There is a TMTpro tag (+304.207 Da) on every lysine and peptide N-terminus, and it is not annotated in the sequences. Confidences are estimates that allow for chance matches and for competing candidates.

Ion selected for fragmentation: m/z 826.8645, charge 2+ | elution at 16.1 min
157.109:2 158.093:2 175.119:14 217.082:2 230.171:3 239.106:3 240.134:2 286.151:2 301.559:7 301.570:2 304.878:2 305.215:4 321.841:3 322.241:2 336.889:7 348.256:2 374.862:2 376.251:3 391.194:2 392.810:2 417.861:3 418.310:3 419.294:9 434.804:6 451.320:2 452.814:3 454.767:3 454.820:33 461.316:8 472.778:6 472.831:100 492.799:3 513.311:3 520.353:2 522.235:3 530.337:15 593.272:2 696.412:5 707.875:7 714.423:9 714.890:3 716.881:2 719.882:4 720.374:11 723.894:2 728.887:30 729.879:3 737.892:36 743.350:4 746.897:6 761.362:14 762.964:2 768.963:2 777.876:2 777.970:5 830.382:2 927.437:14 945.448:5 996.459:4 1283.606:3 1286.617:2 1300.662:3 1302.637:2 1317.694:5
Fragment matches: y_1 +R = 175.119; y_3 +SE = 391.194; y_4 +M = 522.235; y_5 +A = 593.272; y_7 +PA = 761.362; b_1 +R = 461.316; y_1-H2O = 157.109; y_1-NH3 = 158.093; y_2-H2O = 286.151; y_7-H2O = 743.350; y_8-H3PO4 = 830.382; y_9-H3PO4 = 927.437; b_2-H3PO4 = 530.337; precursor-H3PO4++ = 777.876; cleaved tag = 305.215
Best candidate: RS[Phospho]PS[Phospho]PAAMSER
Match confidence: almost certain, 99%
Formula: C55[13C]7H108N18[15N]2O26P2S | Calculated mass: 1651.7115 Da | Matched intensity: 20% | Bonds covered: 6 of 10 | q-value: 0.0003 | Taxon: Mus musculus | Observed mass: 1651.714 Da

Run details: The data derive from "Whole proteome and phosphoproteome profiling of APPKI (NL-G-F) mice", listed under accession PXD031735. Origin (species): Mus musculus. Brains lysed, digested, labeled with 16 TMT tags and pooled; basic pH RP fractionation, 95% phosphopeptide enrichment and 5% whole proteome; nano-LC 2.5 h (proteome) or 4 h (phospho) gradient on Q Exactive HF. The sample: material: brain. Digestion protease: trypsin. For these measurements the instrument was Q Exactive HF and fragmentation was done by HCD.